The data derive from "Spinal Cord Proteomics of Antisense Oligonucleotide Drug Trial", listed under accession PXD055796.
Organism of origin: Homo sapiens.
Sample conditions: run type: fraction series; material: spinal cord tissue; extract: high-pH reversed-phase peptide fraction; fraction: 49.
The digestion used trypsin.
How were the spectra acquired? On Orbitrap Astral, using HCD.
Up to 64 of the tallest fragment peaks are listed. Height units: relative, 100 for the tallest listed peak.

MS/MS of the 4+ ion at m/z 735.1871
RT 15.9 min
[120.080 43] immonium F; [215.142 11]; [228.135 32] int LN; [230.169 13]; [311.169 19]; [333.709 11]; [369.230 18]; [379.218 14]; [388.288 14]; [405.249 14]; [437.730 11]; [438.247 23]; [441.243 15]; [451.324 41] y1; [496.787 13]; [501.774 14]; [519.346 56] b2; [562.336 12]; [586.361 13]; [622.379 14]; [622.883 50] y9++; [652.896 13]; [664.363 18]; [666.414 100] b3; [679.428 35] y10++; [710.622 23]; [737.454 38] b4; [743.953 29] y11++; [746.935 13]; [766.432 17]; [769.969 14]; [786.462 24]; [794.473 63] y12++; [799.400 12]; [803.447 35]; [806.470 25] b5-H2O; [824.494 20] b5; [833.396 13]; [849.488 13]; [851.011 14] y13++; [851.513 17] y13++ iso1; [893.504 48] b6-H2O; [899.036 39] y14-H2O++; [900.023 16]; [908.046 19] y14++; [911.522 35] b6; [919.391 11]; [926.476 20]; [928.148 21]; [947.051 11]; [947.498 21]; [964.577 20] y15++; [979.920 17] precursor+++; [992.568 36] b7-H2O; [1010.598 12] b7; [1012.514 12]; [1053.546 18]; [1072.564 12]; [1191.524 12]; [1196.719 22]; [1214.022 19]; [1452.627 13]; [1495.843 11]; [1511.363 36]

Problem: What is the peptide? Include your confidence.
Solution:
  [TMTpro]-TLFASSVLNLTELAALRPDLGK[TMTpro] (prob. 0.99)